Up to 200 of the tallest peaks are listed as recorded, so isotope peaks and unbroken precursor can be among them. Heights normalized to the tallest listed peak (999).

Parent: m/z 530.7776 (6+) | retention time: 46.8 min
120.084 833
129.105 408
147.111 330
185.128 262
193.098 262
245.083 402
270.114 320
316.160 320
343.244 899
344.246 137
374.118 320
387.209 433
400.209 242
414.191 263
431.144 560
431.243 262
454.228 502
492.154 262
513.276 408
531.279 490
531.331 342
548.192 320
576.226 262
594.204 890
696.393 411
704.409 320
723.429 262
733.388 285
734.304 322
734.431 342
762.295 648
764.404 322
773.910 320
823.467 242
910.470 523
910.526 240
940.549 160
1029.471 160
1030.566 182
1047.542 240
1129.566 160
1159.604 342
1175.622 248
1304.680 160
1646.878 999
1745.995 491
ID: DEEGYPAFALVNKVTGEALKHSTGQGHPVK, probability 0.90
Theoretical neutral mass: 3178.6047 Da
Error: +5.4 ppm
Explained intensity: 58%
Bond coverage: 14 of 29
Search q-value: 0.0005
Neutral mass: 3178.622 Da
Order not fixed by the main ion series: D1-E2, P6-A7, F8-L10, V11-K13, T15-L19, T23-H27, P28-V29
What each peak is:
120.084	F immonium
129.105	y(1)-H2O
147.111	y(1)
185.128	internal AL
245.083	b(2)
343.244	y(3)
344.246	y(3) isotope
374.118	b(3)
387.209	internal PAFA
431.144	b(4)
594.204	b(5)
696.393	y(20)+++
734.304	a(7)
762.295	b(7)
764.404	y(15)-H2O++
823.467	y(8)
910.470	y(9)
1047.542	y(10)
1175.622	y(11)
1646.878	y(16)
1745.995	y(17)

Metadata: The study covers Arabidopsis thaliana and Zea mays. Digestion: trypsin. The mass spectrometer was TripleTOF 5600.